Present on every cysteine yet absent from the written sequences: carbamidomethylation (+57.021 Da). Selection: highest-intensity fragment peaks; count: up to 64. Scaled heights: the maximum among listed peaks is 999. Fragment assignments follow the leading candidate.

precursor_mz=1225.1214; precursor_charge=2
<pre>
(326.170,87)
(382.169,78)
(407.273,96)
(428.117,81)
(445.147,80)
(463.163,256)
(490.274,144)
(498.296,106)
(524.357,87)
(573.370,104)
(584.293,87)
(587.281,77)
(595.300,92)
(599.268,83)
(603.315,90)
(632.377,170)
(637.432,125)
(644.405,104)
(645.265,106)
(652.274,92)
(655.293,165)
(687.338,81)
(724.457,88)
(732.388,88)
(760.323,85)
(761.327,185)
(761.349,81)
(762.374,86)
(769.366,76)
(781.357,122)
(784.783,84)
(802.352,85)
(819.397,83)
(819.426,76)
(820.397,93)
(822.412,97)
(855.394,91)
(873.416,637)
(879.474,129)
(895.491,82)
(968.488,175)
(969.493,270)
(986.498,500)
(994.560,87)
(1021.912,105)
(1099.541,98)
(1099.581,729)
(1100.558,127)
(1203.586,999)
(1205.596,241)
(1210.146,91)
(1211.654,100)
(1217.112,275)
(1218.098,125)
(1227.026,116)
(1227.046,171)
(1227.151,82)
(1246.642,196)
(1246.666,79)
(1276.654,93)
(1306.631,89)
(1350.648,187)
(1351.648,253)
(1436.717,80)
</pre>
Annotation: 819.426 -> y7; 1203.586 -> y11; 1350.648 -> y12 +F; 463.163 -> b4; 760.323 -> b7 +PLS; 873.416 -> b8 +L; 986.498 -> b9 +L; 1099.581 -> b10 +I; 1246.642 -> b11 +F; 445.147 -> b4-H2O; 655.293 -> b6-H2O; 855.394 -> b8-H2O; 968.488 -> b9-H2O; 637.432 -> PLSLLI internal; 1351.648 -> y12 iso1
Top candidate: SCQSPLSLLIFPEGTNLTNETK
Match confidence: probable
Theoretical neutral mass: 2448.2206 Da; Explained intensity: 46%; Observed mass: 2448.228 Da

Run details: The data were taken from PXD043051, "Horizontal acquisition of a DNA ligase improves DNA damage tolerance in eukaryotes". Sampled organism(s): Adineta vaga. Recorded for this sample: material: whole animal soluble protein extract. Proteolytic enzyme: trypsin. The mass spectrometer used for acquisition was timsTOF Pro.